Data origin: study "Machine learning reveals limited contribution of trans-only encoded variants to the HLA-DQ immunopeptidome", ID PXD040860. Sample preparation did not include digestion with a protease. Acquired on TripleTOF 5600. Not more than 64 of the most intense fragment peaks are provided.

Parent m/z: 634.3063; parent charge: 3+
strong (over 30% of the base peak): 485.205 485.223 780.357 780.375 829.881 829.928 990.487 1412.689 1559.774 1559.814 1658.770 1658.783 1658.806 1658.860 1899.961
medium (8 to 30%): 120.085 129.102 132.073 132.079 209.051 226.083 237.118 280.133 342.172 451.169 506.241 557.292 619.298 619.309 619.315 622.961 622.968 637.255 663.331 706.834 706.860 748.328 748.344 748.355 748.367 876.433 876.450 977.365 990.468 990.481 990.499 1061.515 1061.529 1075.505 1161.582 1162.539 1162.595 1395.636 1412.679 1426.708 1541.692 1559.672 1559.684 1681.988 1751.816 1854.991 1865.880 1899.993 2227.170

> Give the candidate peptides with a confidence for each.
NQVFSYTANKEIRTDD (almost certain, 99%)

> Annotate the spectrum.
b2-NH3 = 226.083, b3 = 342.172, y5 = 619.309, y11^2 = 663.331, y12^2 = 706.834, y6 = 748.344, y13^2 = 780.375, y7 = 876.450, y8 = 990.487, y9 = 1061.529, y10 = 1162.595, y12-NH3 = 1395.636, y12 = 1412.679, y14 = 1658.806

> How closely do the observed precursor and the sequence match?
The error is +0.4 ppm relative to the theoretical m/z of 634.3060.

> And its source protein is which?
Polypeptide N-acetylgalactosaminyltransferase 1 (GALNT1, Q10472), residues 465 to 480.

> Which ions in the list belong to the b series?
b3.

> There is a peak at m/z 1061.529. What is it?
The ion at m/z 1061.529 is y9, corresponding to the last 9 residues (ANKEIRTDD), charge 1+.